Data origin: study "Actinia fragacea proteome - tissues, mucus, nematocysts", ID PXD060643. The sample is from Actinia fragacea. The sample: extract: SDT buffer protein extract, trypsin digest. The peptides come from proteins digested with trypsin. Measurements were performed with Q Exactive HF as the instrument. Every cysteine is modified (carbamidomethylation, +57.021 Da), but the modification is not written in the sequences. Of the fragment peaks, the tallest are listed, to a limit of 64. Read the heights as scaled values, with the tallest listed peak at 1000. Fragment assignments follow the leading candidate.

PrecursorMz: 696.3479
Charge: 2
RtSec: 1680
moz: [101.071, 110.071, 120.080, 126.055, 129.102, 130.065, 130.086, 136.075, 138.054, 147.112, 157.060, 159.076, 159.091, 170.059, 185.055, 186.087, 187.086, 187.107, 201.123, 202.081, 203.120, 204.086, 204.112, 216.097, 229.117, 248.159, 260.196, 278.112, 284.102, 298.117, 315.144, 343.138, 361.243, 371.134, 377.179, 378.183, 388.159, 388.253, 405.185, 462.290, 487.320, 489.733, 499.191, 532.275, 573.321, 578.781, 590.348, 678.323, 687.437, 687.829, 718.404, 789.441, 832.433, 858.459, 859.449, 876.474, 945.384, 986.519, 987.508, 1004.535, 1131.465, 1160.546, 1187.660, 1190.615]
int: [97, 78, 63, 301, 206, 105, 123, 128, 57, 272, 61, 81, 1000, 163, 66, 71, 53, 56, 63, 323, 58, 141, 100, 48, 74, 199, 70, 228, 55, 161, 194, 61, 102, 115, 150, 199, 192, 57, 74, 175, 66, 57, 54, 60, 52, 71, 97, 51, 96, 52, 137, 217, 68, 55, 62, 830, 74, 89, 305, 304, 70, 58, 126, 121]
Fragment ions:
147.11 y1
248.16 y2
361.24 y3
462.29 y4
590.35 y5
718.40 y6
789.44 y7
876.47 y8
1004.54 y9
1190.62 y10
202.08 b2
388.16 b3
129.10 y1-H2O
130.09 y1-NH3
573.32 y5-NH3
858.46 y8-H2O
859.45 y8-NH3
986.52 y9-H2O
987.51 y9-NH3
185.06 b2-NH3
371.13 b3-NH3
499.19 b4-NH3
687.83 precursor-NH3 2+
159.08 int. SA
216.10 int. QS
315.14 int. WQ
101.07 imm. Q
159.09 imm. W
Matches:
#1 SNWQSAQQTLTK (0.99)
Precursor error: -2.0 ppm | Explained intensity: 62% | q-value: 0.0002 | Source protein: Sorting nexin-2 (LOC116297462, A0A6P8IA27) | Measured neutral mass: 1390.681 Da | Specificity: one end was not made by the enzyme